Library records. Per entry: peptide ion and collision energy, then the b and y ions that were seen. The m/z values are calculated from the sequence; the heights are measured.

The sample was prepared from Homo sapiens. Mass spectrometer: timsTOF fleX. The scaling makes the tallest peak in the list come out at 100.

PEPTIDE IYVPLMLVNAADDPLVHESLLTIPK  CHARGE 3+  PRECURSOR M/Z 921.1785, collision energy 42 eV
moz:824.451; h:39; assignment:y(15)++ | moz:830.484; h:37; assignment:b(7) | moz:859.970; h:60; assignment:y(16)++ | moz:916.991; h:47; assignment:y(17)++ |
moz:929.553; h:32; assignment:b(8) | moz:966.525; h:66; assignment:y(18)++ | moz:1023.068; h:74; assignment:y(19)++ | moz:1037.599; h:48; assignment:y(9) |
moz:1043.596; h:22; assignment:b(9) | moz:1088.588; h:100; assignment:y(20)++ | moz:1114.633; h:28; assignment:b(10) | moz:1145.130; h:25; assignment:y(21)++ |
moz:1185.670; h:68; assignment:b(11) | moz:1193.656; h:62; assignment:y(22)++

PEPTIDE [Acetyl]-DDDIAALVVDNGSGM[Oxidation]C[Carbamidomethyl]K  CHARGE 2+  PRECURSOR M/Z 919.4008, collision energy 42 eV
moz:769.297; h:9; assignment:y(7) | moz:855.409; h:12; assignment:b(8) | moz:884.324; h:7; assignment:y(8) | moz:954.478; h:13; assignment:b(9) |
moz:983.392; h:100; assignment:y(9) | moz:1082.460; h:16; assignment:y(10) | moz:1195.545; h:20; assignment:y(11) | moz:1266.582; h:10; assignment:y(12)

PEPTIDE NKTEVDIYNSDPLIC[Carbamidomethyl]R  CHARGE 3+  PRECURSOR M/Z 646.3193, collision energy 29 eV
moz:687.331; h:39; assignment:b(6) | moz:773.397; h:13; assignment:y(6) | moz:800.415; h:72; assignment:b(7) | moz:860.429; h:28; assignment:y(7) |
moz:963.478; h:100; assignment:b(8) | moz:974.472; h:68; assignment:y(8) | moz:1077.521; h:31; assignment:b(9) | moz:1164.553; h:72; assignment:b(10)

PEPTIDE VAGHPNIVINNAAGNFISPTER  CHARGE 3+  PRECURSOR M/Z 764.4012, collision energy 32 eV
moz:502.262; h:1; assignment:y(4) | moz:702.378; h:1; assignment:y(6) | moz:752.381; h:3; assignment:y(14)++ | moz:795.413; h:2; assignment:b(16)++ |
moz:801.915; h:1; assignment:y(15)++ | moz:849.446; h:4; assignment:y(7) | moz:851.955; h:7; assignment:b(17)++ | moz:858.457; h:2; assignment:y(16)++ |
moz:895.471; h:1; assignment:b(18)++ | moz:901.525; h:34; assignment:b(9) | moz:915.479; h:3; assignment:y(17)++ | moz:943.997; h:3; assignment:b(19)++ |
moz:963.489; h:11; assignment:y(8) | moz:964.005; h:5; assignment:y(18)++ | moz:994.521; h:2; assignment:b(20)++ | moz:1015.568; h:22; assignment:b(10) |
moz:1020.511; h:100; assignment:y(9) | moz:1032.535; h:1; assignment:y(19)++ | moz:1059.042; h:2; assignment:b(21)++ | moz:1061.045; h:3; assignment:y(20)++ |
moz:1091.548; h:10; assignment:y(10) | moz:1096.564; h:1; assignment:y(21)++ | moz:1129.611; h:4; assignment:b(11) | moz:1162.585; h:6; assignment:y(11) |
moz:1200.648; h:3; assignment:b(12) | moz:1271.686; h:1; assignment:b(13)

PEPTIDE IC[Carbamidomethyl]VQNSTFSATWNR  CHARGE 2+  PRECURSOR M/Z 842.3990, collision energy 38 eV
moz:803.372; h:14; assignment:b(7) | moz:950.440; h:26; assignment:b(8) | moz:982.474; h:31; assignment:y(8) | moz:1037.472; h:100; assignment:b(9) |
moz:1069.506; h:40; assignment:y(9) | moz:1108.509; h:46; assignment:b(10) | moz:1183.549; h:30; assignment:y(10)

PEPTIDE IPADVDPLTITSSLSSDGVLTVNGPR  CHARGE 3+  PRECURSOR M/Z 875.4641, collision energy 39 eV
moz:912.526; h:46; assignment:y(9) | moz:922.488; h:7; assignment:b(9) | moz:1007.544; h:15; assignment:y(20)++ | moz:1027.553; h:100; assignment:y(10) |
moz:1035.572; h:68; assignment:b(10) | moz:1114.585; h:7; assignment:y(11) | moz:1114.592; h:41; assignment:y(22)++ | moz:1136.620; h:7; assignment:b(11) |
moz:1201.617; h:8; assignment:y(12) | moz:1314.701; h:9; assignment:y(13) | moz:1401.733; h:7; assignment:y(14)

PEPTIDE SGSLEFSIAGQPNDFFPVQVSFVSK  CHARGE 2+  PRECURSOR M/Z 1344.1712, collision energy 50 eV
moz:821.404; h:51; assignment:b(8) | moz:892.441; h:29; assignment:b(9) | moz:949.463; h:14; assignment:b(10) | moz:990.562; h:55; assignment:y(9) |
moz:1077.521; h:100; assignment:b(11) | moz:1174.574; h:32; assignment:b(12)

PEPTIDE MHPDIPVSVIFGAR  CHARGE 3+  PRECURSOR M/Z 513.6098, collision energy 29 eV
moz:790.392; h:61; assignment:b(7) | moz:877.424; h:89; assignment:b(8) | moz:945.552; h:67; assignment:y(9) | moz:976.492; h:100; assignment:b(9) |
moz:1089.576; h:89; assignment:b(10)

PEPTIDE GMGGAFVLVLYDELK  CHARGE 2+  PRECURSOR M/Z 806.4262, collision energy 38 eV
moz:374.149; h:12; assignment:b(5) | moz:620.286; h:14; assignment:b(7) | moz:832.439; h:9; assignment:b(9) | moz:879.482; h:6; assignment:y(7) |
moz:945.523; h:31; assignment:b(10) | moz:992.566; h:100; assignment:y(8) | moz:1091.635; h:38; assignment:y(9) | moz:1108.586; h:2; assignment:b(11) |
moz:1238.703; h:14; assignment:y(10)

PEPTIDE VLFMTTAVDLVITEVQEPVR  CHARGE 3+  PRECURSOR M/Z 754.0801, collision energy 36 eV
moz:856.452; h:51; assignment:y(7) | moz:863.470; h:14; assignment:b(8) | moz:957.500; h:100; assignment:y(8) | moz:978.496; h:45; assignment:b(9) |
moz:1070.584; h:13; assignment:y(9) | moz:1091.581; h:28; assignment:b(10) | moz:1169.652; h:15; assignment:y(10)

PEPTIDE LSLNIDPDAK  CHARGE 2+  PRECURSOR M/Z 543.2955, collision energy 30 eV
moz:658.341; h:29; assignment:y(6) | moz:772.384; h:57; assignment:y(7) | moz:868.441; h:72; assignment:b(8) | moz:885.468; h:100; assignment:y(8) |
moz:972.500; h:52; assignment:y(9)

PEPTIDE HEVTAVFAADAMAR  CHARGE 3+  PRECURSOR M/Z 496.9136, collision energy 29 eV
moz:467.225; h:100; assignment:b(4) | moz:852.403; h:13; assignment:y(8) | moz:855.436; h:69; assignment:b(8) | moz:951.472; h:42; assignment:y(9) |
moz:1022.509; h:35; assignment:y(10) | moz:1041.500; h:64; assignment:b(10)

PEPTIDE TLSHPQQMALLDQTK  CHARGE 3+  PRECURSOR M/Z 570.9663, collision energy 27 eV
moz:792.400; h:74; assignment:b(7) | moz:805.422; h:43; assignment:y(14)++ | moz:919.492; h:61; assignment:y(8) | moz:923.440; h:57; assignment:b(8) |
moz:994.477; h:100; assignment:b(9) | moz:1047.550; h:64; assignment:y(9) | moz:1107.562; h:81; assignment:b(10) | moz:1272.662; h:45; assignment:y(11)